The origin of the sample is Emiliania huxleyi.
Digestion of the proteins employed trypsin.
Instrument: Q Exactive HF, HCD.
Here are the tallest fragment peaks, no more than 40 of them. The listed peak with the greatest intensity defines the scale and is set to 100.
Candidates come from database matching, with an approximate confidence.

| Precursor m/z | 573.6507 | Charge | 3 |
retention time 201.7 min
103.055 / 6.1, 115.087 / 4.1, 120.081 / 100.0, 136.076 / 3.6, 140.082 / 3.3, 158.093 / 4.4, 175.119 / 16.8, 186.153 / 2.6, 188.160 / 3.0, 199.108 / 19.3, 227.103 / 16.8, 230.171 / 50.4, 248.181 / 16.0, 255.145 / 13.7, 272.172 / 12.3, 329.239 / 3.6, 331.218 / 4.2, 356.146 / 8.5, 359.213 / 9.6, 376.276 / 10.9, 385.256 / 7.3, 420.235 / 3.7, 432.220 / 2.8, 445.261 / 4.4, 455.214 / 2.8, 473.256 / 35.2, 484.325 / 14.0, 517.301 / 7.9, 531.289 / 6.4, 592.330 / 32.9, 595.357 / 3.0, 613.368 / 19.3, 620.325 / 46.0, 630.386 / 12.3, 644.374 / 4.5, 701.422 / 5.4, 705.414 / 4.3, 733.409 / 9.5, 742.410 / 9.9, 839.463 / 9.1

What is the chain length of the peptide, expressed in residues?
12 residues long.

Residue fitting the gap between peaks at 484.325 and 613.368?
The spacing comes out at 129.043. That corresponds to glutamate (E), residue mass 129.043.

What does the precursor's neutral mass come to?
In daltons, 1717.930, from (m/z − 1.00728) × 3.

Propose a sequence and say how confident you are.
(tmt)-ENFIFPEEVLPR [very strong]

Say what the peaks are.
m/z 120.081: imm F
m/z 158.093: y1-NH3
m/z 175.119: y1
m/z 199.108: int. PE-CO
m/z 227.103: int. PE
m/z 230.171: intact tag
m/z 255.145: y2-NH3
m/z 272.172: y2
m/z 331.218: a1
m/z 356.146: int. PEE
m/z 359.213: b1
m/z 385.256: y3
m/z 420.235: y7^2
m/z 445.261: a2
m/z 455.214: int. PEEV
m/z 473.256: b2
m/z 484.325: y4
m/z 592.330: a3
m/z 595.357: y5-H2O
m/z 613.368: y5
m/z 620.325: b3
m/z 705.414: a4
m/z 733.409: b4
m/z 742.410: y6
m/z 839.463: y7